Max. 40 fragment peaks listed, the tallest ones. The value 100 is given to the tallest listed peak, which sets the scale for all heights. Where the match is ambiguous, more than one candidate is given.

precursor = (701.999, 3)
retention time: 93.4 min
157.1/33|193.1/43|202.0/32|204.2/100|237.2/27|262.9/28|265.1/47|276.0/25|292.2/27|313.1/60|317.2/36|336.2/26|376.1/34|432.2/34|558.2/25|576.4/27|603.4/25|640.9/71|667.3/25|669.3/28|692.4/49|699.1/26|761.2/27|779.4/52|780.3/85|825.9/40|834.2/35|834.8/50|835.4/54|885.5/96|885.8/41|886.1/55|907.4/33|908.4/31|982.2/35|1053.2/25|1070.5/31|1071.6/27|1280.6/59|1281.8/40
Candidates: {"DGYTGENSPLYKSPYDIGK": "firm, 99%"}
Molecular formula: C94H138N22O33; Calculated monoisotopic mass: 2102.9797 Da; Explained intensity: 35%; Backbone bonds with an ion: 10 of 18; Protein: Chitinase-like protein 3 (Chil3, O35744); Species: Mus musculus
Ion assignments:
204.2  y2
317.2  y3
336.2  b3
432.2  y4
640.9  y11^2
692.4  y6
779.4  y7
834.8  y15^2
907.4  y8
1070.5  y9
1280.6  y11
1281.8  y11 iso1

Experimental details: The sample originates from Mus musculus. Proteins were cut into peptides with trypsin. Low-resolution MS/MS; allow 0.5 m/z on fragment masses.